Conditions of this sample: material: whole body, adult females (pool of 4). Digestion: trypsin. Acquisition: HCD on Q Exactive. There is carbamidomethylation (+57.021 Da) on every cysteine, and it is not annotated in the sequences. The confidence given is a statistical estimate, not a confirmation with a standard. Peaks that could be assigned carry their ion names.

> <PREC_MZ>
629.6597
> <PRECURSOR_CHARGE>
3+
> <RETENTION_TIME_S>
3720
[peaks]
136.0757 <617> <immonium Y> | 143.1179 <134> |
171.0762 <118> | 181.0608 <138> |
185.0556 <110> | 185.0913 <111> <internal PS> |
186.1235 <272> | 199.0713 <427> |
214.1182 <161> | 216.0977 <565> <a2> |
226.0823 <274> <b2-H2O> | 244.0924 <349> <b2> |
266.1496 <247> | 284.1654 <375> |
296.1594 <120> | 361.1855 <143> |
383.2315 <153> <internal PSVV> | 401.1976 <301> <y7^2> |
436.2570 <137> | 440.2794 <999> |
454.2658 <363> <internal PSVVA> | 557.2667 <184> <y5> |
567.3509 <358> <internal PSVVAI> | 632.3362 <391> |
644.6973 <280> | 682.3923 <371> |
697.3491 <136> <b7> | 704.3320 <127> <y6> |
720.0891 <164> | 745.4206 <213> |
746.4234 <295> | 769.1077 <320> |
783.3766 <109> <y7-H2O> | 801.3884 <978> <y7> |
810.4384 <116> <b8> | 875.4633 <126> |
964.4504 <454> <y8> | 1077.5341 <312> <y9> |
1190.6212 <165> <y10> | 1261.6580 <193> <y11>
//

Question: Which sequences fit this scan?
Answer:
- NEPSVVAIIYPFTGDHK | very strong, 99%

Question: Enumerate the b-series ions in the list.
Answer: b2, b7 and b8.

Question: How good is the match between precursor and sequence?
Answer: Calculation gives m/z 629.6597, hence an error of -0.1 ppm.

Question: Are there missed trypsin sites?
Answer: Count: 0.

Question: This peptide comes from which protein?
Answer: ATP-citrate synthase (PSYICH_LOCUS3022, A0A9P0CK62), residues 520 to 536.